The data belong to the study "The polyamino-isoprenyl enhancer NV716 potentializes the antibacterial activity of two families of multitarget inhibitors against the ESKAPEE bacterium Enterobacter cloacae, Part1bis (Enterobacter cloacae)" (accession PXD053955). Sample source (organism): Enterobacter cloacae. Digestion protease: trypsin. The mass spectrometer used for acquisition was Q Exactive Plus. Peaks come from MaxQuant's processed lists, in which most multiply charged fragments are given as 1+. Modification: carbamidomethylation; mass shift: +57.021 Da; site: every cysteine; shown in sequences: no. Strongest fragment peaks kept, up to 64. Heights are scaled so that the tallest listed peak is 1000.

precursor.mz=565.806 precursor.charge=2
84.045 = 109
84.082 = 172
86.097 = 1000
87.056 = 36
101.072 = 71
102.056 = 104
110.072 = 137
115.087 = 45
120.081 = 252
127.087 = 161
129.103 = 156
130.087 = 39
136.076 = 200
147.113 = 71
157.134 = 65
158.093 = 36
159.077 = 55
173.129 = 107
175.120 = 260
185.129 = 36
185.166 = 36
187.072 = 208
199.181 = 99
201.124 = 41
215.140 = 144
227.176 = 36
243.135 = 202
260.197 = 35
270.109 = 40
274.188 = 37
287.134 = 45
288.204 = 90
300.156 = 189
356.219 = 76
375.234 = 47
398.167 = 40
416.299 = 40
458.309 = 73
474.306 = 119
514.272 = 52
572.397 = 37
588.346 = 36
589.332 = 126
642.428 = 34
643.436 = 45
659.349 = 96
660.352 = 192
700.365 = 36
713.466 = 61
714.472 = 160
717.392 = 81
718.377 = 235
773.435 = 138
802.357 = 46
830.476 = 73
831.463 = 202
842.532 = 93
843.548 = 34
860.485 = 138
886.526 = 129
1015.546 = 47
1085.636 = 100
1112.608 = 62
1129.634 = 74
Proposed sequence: DALLEN(+0.98)VTVR (prob. 0.99)
Formula: C48H83N13O18; Matched intensity: 40%; Bonds covered: 8 of 9; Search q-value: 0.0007; Observed mass: 1129.597 Da; Order not fixed by the main ion series: D1-A2
Fragment annotation:
* 84.045 = E-H2O immonium
* 86.097 = L/I immonium
* 102.056 = E immonium
* 158.093 = y1-NH3
* 159.077 = a2
* 175.120 = y1
* 187.072 = b2
* 274.188 = y2
* 300.156 = b3
* 356.219 = internal LLE
* 375.234 = y3
* 474.306 = y4
* 589.332 = y5
* 700.365 = y6-H2O
* 718.377 = y6
* 831.463 = y7